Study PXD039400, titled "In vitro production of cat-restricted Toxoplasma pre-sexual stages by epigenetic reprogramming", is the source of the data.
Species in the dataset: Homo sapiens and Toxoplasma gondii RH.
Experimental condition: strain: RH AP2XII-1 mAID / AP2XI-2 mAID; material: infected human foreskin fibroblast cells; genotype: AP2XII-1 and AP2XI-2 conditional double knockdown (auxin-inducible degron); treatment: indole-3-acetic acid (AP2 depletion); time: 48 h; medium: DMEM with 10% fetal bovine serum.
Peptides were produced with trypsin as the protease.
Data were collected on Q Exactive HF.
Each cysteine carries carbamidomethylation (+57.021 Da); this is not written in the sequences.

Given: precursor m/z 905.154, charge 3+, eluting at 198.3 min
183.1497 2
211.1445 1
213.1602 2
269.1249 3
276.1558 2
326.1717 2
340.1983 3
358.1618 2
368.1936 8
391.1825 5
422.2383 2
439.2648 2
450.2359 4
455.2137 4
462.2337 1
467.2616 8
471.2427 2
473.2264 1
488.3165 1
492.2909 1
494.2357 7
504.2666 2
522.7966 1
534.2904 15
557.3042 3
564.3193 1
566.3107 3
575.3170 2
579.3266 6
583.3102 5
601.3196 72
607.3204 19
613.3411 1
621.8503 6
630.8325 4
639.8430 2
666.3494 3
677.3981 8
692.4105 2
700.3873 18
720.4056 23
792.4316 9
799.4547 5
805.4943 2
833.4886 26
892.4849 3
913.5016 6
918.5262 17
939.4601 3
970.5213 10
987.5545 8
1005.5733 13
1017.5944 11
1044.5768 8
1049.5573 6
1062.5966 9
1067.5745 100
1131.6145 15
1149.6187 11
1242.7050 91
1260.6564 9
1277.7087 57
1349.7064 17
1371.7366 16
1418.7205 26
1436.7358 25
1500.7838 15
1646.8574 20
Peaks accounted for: internal PL-CO = 183.1497; internal PL = 211.1445; internal PGN = 269.1249; y(2) = 276.1558; internal PID = 326.1717; internal IDE = 358.1618; internal PGNV = 368.1936; y(3) = 391.1825; internal PIDE = 455.2137; internal PGNVV = 467.2616; b(5) = 494.2357; y(4) = 504.2666; b(11)-H2O^2+ = 522.7966; y(10)^2+ = 534.2904; b(12)-H2O^2+ = 566.3107; b(12)^2+ = 575.3170; a(6) = 579.3266; y(5)-H2O = 583.3102; y(5) = 601.3196; b(6) = 607.3204; b(13)-H2O^2+ = 630.8325; b(13)^2+ = 639.8430; b(14)-H2O^2+ = 666.3494; a(7) = 692.4105; y(6) = 700.3873; b(7) = 720.4056; y(7) = 799.4547; a(8) = 805.4943; b(8) = 833.4886; y(8) = 913.5016; y(9) = 970.5213; b(10)-H2O = 987.5545; b(10) = 1005.5733; b(11)-H2O = 1044.5768; y(10)-H2O = 1049.5573; b(11) = 1062.5966; y(10) = 1067.5745; b(12)-H2O = 1131.6145; b(12) = 1149.6187; b(13)-H2O = 1260.6564; y(12) = 1277.7087; b(14) = 1349.7064; b(15)-H2O = 1418.7205; b(15) = 1436.7358
Likeliest peptide: LDAGHIILATGSEASPLPGNVVPIDEK (99%)
Mods: none | Elemental formula: C120H197N31O40 | Calculated monoisotopic mass: 2712.4334 Da | Bonds covered: 19 of 26 | From protein: Dihydrolipoyl dehydrogenase (BN1205_043130, B9QF24) | Position in protein: 182-208 | Protein's organism: Toxoplasma gondii | Order not shown by the fragments: L1-H5, A9-T10, P16-L17, E26-K27